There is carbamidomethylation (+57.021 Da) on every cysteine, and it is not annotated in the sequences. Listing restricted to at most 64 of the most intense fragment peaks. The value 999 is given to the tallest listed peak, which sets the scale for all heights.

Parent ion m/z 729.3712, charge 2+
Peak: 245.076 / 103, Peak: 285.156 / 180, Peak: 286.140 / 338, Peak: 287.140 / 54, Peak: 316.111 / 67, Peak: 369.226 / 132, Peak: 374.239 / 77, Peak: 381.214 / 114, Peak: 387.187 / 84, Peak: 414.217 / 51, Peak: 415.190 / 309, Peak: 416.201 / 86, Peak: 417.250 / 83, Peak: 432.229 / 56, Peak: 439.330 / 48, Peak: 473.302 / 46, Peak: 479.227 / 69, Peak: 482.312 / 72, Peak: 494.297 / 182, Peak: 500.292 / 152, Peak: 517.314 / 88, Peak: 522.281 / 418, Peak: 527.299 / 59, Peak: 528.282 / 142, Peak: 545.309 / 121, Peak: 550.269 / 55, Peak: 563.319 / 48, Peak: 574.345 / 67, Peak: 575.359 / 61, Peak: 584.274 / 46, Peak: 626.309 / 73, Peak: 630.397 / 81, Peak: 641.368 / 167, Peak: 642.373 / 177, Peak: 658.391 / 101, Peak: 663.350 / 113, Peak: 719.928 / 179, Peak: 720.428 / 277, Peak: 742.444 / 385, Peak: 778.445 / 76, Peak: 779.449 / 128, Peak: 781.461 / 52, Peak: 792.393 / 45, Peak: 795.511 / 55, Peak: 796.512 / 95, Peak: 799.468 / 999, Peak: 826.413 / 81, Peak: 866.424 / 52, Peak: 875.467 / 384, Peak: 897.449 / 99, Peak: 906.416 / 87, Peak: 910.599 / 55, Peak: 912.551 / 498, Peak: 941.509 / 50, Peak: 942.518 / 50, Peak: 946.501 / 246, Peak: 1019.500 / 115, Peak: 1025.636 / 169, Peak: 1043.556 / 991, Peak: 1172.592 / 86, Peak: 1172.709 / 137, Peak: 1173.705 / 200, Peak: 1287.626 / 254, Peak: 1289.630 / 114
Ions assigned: y3 +YAK at 381.214 | y4 +L at 494.297 | y5 +F at 641.368 | y7 +FS at 875.467 | y8 +A at 946.501 | y9 +P at 1043.556 | y9^2 at 522.281 | y10 +E at 1172.592 | y11 +D at 1287.626 | b3 +AVD at 286.140 | PAFSF internal at 550.269 | PAFSFL internal at 663.350
Best match: AVDEPAFSFLYAK, 0.99
Modified residues: none | Share of listed intensity explained: 33% | Neutral mass: 1456.728 Da

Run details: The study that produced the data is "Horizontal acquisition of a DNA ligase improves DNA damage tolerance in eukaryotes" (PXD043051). The sample derives from Adineta vaga. Experimental condition: material: whole animal soluble protein extract. enzyme=trypsin. The instrument in this experiment was timsTOF Pro.